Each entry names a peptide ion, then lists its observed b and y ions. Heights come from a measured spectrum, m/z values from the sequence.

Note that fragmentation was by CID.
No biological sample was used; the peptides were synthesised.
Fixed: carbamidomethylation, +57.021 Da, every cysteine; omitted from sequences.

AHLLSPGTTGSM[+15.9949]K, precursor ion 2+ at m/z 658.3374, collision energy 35
BEGIN PEAKS
[209.1033, 33] b2
[294.1482, 2] y2
[322.1874, 76] b3
[381.1802, 2] y3
[435.2714, 34] b4
[438.2017, 4] y4
[522.3035, 49] b5
[539.2494, 4] y5
[554.2894, 2] y11^2+
[619.3562, 2] b6
[622.8188, 13] y12^2+
[640.2971, 72] y6
[676.3777, 1] b7
[697.3185, 4] y7
[777.4254, 4] b8
[794.3713, 97] y8
[878.4730, 2] b9
[881.4033, 100] y9
[935.4945, 2] b10
[994.4874, 77] y10
[1022.5266, 2] b11
[1107.5714, 73] y11
[1169.5619, 4] b12
END PEAKS

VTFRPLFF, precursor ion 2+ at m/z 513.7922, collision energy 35
BEGIN PEAKS
[166.0863, 24] y1
[201.1234, 20] b2
[313.1547, 31] y2
[357.7185, 2] b6^2+
[413.7342, 3] y6^2+
[426.2387, 1] y3
[431.2527, 81] b7^2+
[464.2580, 6] y7^2+
[504.2929, 100] b4
[523.2915, 27] y4
[601.3456, 1] b5
[679.3926, 10] y5
[714.4297, 40] b6
[826.4610, 74] y6
[861.4981, 86] b7
[927.5087, 8] y7
END PEAKS

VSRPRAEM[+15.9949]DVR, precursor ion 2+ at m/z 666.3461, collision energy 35
BEGIN PEAKS
[274.1874, 100] y2
[343.2088, 4] b3
[529.7560, 4] b9^2+
[536.2497, 12] y4
[579.2902, 8] b10^2+
[616.8118, 8] y10^2+
[796.4424, 12] b7
[989.4833, 8] y8
[1058.5048, 68] b9
[1157.5731, 4] b10
END PEAKS

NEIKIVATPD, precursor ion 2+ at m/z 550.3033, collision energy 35
BEGIN PEAKS
[231.0975, 86] y2
[244.0928, 10] b2
[332.1452, 27] y3
[357.1768, 13] b3
[384.7343, 3] b7^2+
[403.1823, 10] y4
[428.7606, 1] y8^2+
[483.7846, 7] b9^2+
[485.2718, 4] b4
[493.2819, 3] y9^2+
[502.2508, 5] y5
[598.3559, 5] b5
[615.3348, 4] y6
[697.4243, 28] b6
[743.4298, 15] y7
[768.4614, 31] b7
[856.5139, 24] y8
[869.5091, 100] b8
END PEAKS

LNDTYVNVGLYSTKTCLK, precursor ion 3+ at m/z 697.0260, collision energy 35
BEGIN PEAKS
[228.1343, 5] b2
[325.1887, 1] y5^2+
[343.1612, 5] b3
[444.2089, 3] b4
[500.7602, 1] y8^2+
[521.2752, 2] y4
[585.8130, 9] y10^2+
[607.2722, 4] b5
[635.3472, 3] y11^2+
[741.9029, 54] y13^2+
[823.4346, 56] y14^2+
[837.4499, 2] y7
[873.9584, 38] y15^2+
[931.4719, 100] y16^2+
[988.4933, 23] y17^2+
[1000.5132, 2] y8
[1170.6188, 1] y10
END PEAKS

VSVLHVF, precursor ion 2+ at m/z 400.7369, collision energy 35
BEGIN PEAKS
[166.0863, 14] y1
[187.1077, 40] b2
[265.1547, 6] y2
[268.6632, 3] b5^2+
[286.1761, 5] b3
[307.6867, 8] y5^2+
[318.1974, 6] b6^2+
[351.2027, 4] y6^2+
[515.2977, 36] y4
[536.3191, 6] b5
[614.3661, 100] y5
[635.3875, 18] b6
[701.3981, 45] y6
END PEAKS

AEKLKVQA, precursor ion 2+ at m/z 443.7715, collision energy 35
BEGIN PEAKS
[201.0870, 28] b2
[218.1135, 9] y2
[317.1819, 10] y3
[329.1819, 8] b3
[335.2183, 36] b6^2+
[343.7316, 100] y6^2+
[399.2476, 25] b7^2+
[408.2529, 48] y7^2+
[558.3610, 74] y5
[570.3610, 9] b5
[669.4294, 19] b6
[686.4559, 50] y6
[797.4880, 1] b7
[815.4985, 1] y7
END PEAKS

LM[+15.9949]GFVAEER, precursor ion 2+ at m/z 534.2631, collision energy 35
BEGIN PEAKS
[175.1190, 2] y1
[261.1267, 13] b2
[304.1616, 11] y2
[318.1482, 4] b3
[433.2041, 9] y3
[465.2166, 15] b4
[477.7211, 13] y8^2+
[504.2412, 31] y4
[564.2850, 6] b5
[603.3097, 28] y5
[635.3221, 3] b6
[750.3781, 7] y6
[764.3647, 4] b7
[807.3995, 100] y7
[893.4073, 1] b8
[954.4349, 3] y8
END PEAKS

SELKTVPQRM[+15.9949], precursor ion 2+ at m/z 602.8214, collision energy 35
BEGIN PEAKS
[217.0819, 9] b2
[322.1544, 1] y2
[330.1660, 10] b3
[438.2420, 19] y7^2+
[442.2478, 7] b8^2+
[450.2129, 2] y3
[458.2609, 9] b4
[494.7841, 63] y8^2+
[520.2984, 13] b9^2+
[547.2657, 100] y4
[559.3086, 18] b5
[646.3341, 31] y5
[658.3770, 28] b6
[747.3818, 68] y6
[875.4767, 10] y7
[988.5608, 2] y8
END PEAKS

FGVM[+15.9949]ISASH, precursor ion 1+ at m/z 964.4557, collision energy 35
BEGIN PEAKS
[304.1656, 4] b3
[314.1459, 8] y3
[401.1779, 78] y4
[451.2010, 18] b4
[514.2620, 51] y5
[564.2850, 44] b5
[651.3171, 27] b6
[661.2974, 72] y6
[722.3542, 51] b7
[760.3658, 21] y7
[809.3862, 100] b8
[817.3873, 14] y8
END PEAKS

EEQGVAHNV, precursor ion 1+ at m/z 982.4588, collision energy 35
BEGIN PEAKS
[369.1881, 55] y3
[440.2252, 38] y4
[539.2936, 7] y5
[543.2409, 8] b5
[596.3151, 30] y6
[614.2780, 2] b6
[724.3737, 12] y7
[751.3369, 76] b7
[853.4163, 11] y8
[865.3799, 100] b8
END PEAKS

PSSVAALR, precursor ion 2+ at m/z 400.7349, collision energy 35
BEGIN PEAKS
[175.1190, 8] y1
[185.0921, 34] b2
[272.1241, 8] b3
[288.2030, 8] y2
[308.6925, 2] y6^2+
[359.2401, 25] y3
[371.1925, 12] b4
[430.2773, 81] y4
[442.2296, 5] b5
[513.2667, 3] b6
[529.3456, 25] y5
[616.3777, 100] y6
[626.3508, 3] b7
[703.4097, 50] y7
END PEAKS

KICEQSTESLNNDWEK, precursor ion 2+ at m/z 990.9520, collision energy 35
BEGIN PEAKS
[402.2169, 7] b3
[462.2347, 55] y3
[503.2354, 5] y8^2+
[531.2595, 17] b4
[532.2399, 4] b9^2+
[567.7567, 1] y9^2+
[577.2617, 14] y4
[588.7819, 4] b10^2+
[618.2806, 3] y10^2+
[659.3181, 16] b5
[691.3046, 29] y5
[702.8248, 5] b12^2+
[725.8259, 3] y12^2+
[746.3502, 12] b6
[760.3383, 4] b13^2+
[790.3472, 3] y13^2+
[805.3475, 61] y6
[847.3978, 16] b7
[853.3779, 12] b14^2+
[870.3625, 13] y14^2+
[917.8992, 21] b15^2+
[918.4316, 47] y7
[926.9045, 16] y15^2+
[976.4404, 57] b8
[1005.4636, 100] y8
[1063.4724, 16] b9
[1134.5062, 30] y9
[1176.5565, 45] b10
[1235.5538, 45] y10
[1290.5995, 22] b11
[1322.5859, 80] y11
[1404.6423, 17] b12
[1450.6445, 26] y12
[1519.6693, 74] b13
[1579.6870, 14] y13
[1705.7487, 13] b14
[1739.7178, 36] y14
[1834.7913, 17] b15
[1852.8018, 11] y15
END PEAKS